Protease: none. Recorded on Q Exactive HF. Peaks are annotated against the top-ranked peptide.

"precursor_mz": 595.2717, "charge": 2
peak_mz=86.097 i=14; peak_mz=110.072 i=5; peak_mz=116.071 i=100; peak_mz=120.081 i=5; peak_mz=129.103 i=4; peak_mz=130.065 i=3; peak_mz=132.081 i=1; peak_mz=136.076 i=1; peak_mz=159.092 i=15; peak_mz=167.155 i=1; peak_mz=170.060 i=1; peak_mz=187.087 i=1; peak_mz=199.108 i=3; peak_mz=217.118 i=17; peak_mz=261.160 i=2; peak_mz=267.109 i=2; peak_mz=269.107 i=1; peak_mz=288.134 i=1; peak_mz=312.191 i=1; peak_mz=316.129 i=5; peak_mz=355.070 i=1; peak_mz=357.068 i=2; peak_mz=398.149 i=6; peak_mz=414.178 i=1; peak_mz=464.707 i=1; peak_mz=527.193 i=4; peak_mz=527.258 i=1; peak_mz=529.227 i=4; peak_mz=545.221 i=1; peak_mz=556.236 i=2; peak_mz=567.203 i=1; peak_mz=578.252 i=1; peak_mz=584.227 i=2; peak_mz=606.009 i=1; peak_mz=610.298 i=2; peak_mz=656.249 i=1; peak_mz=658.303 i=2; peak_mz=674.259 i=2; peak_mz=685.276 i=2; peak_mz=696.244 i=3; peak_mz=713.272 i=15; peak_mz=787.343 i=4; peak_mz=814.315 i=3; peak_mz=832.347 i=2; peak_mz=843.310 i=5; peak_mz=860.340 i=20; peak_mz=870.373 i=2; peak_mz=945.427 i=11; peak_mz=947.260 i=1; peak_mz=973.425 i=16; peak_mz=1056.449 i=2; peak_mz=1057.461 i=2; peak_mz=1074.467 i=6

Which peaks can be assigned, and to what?
- y1, 116.07
- y2, 217.12
- b2, 316.13
- b4, 584.23
- b5, 713.27
- b6, 860.34
- b7, 973.43
- b8, 1074.47
- y2-H2O, 199.11
- y3-H2O, 312.19
- a2, 288.13
- a4, 556.24
- a5, 685.28
- a6, 832.35
- a7, 945.43
- int(FL), 261.16
- int(HE), 267.11
- int(MH), 269.11
- int(EMH), 398.15
- int(HEF), 414.18
- int(EMHE), 527.19
- int(HEFL), 527.26
- int(MHEF), 545.22
- immonium L/I, 86.10
- immonium H, 110.07
- immonium F, 120.08
- immonium W, 159.09

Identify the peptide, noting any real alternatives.
1) WEMHEFLTP | 99%